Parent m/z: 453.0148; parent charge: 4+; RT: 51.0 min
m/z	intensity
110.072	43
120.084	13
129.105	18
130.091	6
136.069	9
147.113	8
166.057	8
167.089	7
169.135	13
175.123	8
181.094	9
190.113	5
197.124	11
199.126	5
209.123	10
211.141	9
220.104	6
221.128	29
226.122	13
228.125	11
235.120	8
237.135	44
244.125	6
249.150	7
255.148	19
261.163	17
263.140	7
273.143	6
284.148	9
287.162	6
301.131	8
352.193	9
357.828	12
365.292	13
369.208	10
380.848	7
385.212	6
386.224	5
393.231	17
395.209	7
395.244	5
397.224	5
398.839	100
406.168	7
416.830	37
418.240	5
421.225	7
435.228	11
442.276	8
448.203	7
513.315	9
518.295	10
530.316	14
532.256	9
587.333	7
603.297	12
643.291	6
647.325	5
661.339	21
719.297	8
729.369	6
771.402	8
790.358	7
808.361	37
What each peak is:
* 147.113 = y1 +K
* 518.295 = y5
* 237.135 = b2 +VH
* 435.228 = b4 +PT
* 244.125 = y2-NH3
* 530.316 = b5-H2O
* 110.072 = imm(H)
ID: VHPTLLPVSHPLASVNK
Estimated probability: 0.90
Not ruled out: none
Modified residues: none
Calculated mass: 1808.0309 Da
Explained intensity: 17%
Bonds covered: 4 of 16
Protein match: Homoserine dehydrogenase (hom, P08499)
Residues: 282-298
Measured neutral mass: 1808.030 Da
Residues the ladder does not order: V1-H2, P3-T4, L5-L12, A13-N16

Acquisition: The sample was sourced from Corynebacterium glutamicum ATCC 13032. Sample details: strain: ATCC 13032; genotype: wild type; material: cells; medium: glucose minimal medium; time: late exponential phase; treatment: regular iron; dose: 36 µM iron. The digest was prepared with trypsin. Instrument for these spectra: TripleTOF 6600.